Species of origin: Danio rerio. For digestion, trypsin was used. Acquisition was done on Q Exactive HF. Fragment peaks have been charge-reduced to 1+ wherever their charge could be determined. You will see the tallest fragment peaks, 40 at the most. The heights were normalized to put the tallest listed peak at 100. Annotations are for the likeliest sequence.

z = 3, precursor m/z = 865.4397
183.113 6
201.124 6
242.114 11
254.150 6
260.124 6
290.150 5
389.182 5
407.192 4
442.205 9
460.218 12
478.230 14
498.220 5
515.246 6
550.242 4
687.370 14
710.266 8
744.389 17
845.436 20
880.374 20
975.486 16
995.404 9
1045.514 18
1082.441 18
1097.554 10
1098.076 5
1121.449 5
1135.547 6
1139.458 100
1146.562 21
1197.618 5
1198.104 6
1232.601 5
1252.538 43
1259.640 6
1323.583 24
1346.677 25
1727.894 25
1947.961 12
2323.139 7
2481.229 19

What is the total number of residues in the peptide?
Number of residues: 25.

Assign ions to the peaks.
183.113  b_2-H2O
201.124  b_2
254.150  b_3-H2O
498.220  b_5-NH3
515.246  b_5
687.370  y_7
744.389  y_8
845.436  y_9
975.486  y_19-NH3^2+
1045.514  y_11
1097.554  y_21^2+
1135.547  b_10
1146.562  y_12
1232.601  y_24-NH3^2+
1259.640  y_13
1346.677  y_14
2323.139  y_22
2481.229  y_24

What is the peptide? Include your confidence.
ISAENIQQNHISITAETGPGASEVK
Chance of being right: 0.99